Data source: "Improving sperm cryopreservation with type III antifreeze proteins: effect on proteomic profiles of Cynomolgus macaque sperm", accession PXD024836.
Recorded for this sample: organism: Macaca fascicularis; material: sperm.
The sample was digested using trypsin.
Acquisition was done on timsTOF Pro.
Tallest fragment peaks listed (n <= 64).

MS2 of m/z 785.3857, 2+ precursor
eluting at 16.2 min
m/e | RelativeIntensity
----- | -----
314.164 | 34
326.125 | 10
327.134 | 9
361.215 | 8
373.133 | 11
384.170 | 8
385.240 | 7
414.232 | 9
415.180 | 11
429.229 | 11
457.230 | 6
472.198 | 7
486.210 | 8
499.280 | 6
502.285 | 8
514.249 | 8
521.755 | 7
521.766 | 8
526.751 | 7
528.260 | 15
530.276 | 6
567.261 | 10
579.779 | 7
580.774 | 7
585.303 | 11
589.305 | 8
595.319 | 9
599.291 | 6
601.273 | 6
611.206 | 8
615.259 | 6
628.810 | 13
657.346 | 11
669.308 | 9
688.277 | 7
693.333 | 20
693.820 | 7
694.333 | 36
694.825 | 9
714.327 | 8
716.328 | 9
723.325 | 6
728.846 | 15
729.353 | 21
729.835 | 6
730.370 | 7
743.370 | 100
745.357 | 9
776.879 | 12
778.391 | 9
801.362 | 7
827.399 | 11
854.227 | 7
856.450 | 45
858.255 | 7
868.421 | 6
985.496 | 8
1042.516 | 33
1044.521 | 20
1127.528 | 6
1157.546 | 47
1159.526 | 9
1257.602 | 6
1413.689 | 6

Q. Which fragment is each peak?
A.
ion	m/z
y3 +VSR	361.215
y5 +SH	585.303
y7 +SA	743.370
y8 +I	856.450
y10 +GE	1042.516
y10²⁺	521.766
y11 +D	1157.546
y12²⁺ +V	628.810
y13²⁺ +E	693.333
y14²⁺ +A	728.846
b3 +IAE	314.164
b5 +VD	528.260
b7 +GE	714.327
b8 +I	827.399
b10 +SA	985.496
b6-H2O	567.261
prec-NH3²⁺	776.879
int AEVD	415.180
y14²⁺ isotope	729.353

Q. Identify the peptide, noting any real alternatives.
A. IAEVDGEISASHVSR, 0.99

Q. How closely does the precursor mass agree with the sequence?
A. theoretical_mz=785.3970; error=-14.4 ppm.

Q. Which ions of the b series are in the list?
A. b3, b5, b7, b8 and b10.

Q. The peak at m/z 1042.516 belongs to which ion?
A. That's y10 at m/z 1042.516, in other words the last 10 residues (GEISASHVSR), charge 1+.

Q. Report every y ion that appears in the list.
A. y3, y5, y7, y8, y10, y11, y12, y13 and y14.